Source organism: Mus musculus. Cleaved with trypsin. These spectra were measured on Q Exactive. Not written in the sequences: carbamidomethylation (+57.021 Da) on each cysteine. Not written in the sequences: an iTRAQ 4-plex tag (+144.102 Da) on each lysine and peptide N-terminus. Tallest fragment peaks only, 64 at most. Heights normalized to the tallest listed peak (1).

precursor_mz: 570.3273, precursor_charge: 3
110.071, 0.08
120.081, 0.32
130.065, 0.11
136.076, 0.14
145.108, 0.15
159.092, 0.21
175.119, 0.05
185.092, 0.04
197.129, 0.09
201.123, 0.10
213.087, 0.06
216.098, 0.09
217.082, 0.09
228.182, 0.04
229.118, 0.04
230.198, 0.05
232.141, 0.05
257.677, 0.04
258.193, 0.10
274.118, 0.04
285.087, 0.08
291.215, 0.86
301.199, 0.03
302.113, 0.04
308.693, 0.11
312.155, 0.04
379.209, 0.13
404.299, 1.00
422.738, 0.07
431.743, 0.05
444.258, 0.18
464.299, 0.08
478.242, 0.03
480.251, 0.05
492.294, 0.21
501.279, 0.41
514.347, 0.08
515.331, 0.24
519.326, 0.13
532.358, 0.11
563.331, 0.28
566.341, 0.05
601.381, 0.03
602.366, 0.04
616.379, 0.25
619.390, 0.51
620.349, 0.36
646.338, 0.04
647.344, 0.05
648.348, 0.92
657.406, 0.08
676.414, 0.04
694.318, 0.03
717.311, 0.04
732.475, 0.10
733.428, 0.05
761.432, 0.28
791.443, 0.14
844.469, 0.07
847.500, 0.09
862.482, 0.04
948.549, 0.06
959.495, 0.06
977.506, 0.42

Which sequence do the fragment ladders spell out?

The 3+ precursor at m/z 570.3273 corresponds to a neutral mass of 1707.960 Da.

y series, read from the C-terminus, beginning at water plus a proton (19.018):
y1 291.215: +272.197 = K(+144.10)
y2 404.299: +113.084 = L/I
y3 532.358: +128.059 = Q
y4 619.390: +87.032 = S
y5 732.475: +113.085 = L/I
y6 847.500: +115.025 = D
y7 948.549: +101.049 = T
The gap from the last y ion to the whole peptide (MH+) is 760.42, which corresponds to an unresolved gap

The b ions, taken from the N-terminus, build up from a proton (1.007):
b1 258.193: +257.186 = L/I with the terminal +144.10
b 444.258: +186.065 = a gap that could be W, or A + D, or E + G
b 501.279: +57.021 = G
b 648.348: +147.069 = F
b 761.432: +113.084 = L/I
b 862.482: +101.050 = T
b 977.506: +115.024 = D

From these steps alone: L[186.065 Da]GFLTDLSQLK. Mass does not tell L from I, so L stands for either.

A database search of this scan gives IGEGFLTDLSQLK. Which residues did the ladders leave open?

- GE: calculated 186.064, observed 186.065
The whole peptide comes to 1707.965 Da, against 1707.960 measured.

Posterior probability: 0.99
Marked peaks: 120.081 -> imm F, 145.108 -> cleaved tag, 201.123 -> int(LS), 216.098 -> int(SQ), 217.082 -> int(TD), 229.118 -> int(DL), 230.198 -> a1, 258.193 -> b1, 291.215 -> y1, 404.299 -> y2, 444.258 -> b3, 501.279 -> b4, 514.347 -> y3-18, 515.331 -> y3-17, 532.358 -> y3, 601.381 -> y4-18, 602.366 -> y4-17, 619.390 -> y4, 620.349 -> a5, 648.348 -> b5, 732.475 -> y5, 761.432 -> b6, 844.469 -> b7-18, 847.500 -> y6, 862.482 -> b7, 948.549 -> y7, 959.495 -> b8-18, 977.506 -> b8